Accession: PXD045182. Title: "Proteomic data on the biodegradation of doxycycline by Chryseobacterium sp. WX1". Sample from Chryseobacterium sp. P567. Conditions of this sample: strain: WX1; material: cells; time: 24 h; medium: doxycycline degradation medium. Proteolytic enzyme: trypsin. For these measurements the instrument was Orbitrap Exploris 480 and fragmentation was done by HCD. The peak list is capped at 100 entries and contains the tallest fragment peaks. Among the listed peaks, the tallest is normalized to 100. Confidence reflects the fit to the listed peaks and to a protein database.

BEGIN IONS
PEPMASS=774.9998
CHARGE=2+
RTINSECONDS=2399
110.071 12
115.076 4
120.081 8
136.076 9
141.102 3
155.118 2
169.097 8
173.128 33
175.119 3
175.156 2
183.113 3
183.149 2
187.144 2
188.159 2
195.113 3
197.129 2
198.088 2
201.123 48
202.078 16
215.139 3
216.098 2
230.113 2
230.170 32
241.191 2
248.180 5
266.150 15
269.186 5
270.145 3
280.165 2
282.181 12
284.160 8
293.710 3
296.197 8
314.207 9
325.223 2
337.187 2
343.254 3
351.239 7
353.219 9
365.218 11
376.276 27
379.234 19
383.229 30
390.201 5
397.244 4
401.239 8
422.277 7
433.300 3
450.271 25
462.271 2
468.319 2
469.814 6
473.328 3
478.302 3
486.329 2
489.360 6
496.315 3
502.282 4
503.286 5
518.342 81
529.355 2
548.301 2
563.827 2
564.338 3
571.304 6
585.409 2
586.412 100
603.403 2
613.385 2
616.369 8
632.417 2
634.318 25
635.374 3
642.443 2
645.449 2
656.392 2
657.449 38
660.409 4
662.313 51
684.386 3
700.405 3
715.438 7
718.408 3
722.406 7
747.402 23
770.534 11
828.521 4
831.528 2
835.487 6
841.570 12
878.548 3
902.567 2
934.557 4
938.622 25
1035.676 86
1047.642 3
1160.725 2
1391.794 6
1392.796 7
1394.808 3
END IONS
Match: TVLSLPPALAPIK[+229.1629]
Match probability: 99%
Modifications: a TMT 6/10/11-plex tag on K13 | Formula: C71[13C]4H130N15[15N]O18 | Monoisotopic mass: 1547.9854 Da | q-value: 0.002
Ion assignments:
  376.276 y1
  489.360 y2
  586.412 y3
  657.449 y4
  770.534 y5
  841.570 y6
  938.622 y7
  469.814 y7++
  1035.676 y8
  518.342 y8++
  201.123 b2
  314.207 b3
  401.239 b4
  183.113 b2-H2O
  296.197 b3-H2O
  383.229 b4-H2O
  496.315 b5-H2O
  173.128 a2
  141.102 internal PA-CO
  169.097 internal PA
  195.113 internal PP
  266.150 internal PPA
  282.181 internal PAL
  353.219 internal PALA
  379.234 internal LPPA
  450.271 internal PPALA
  230.170 intact tag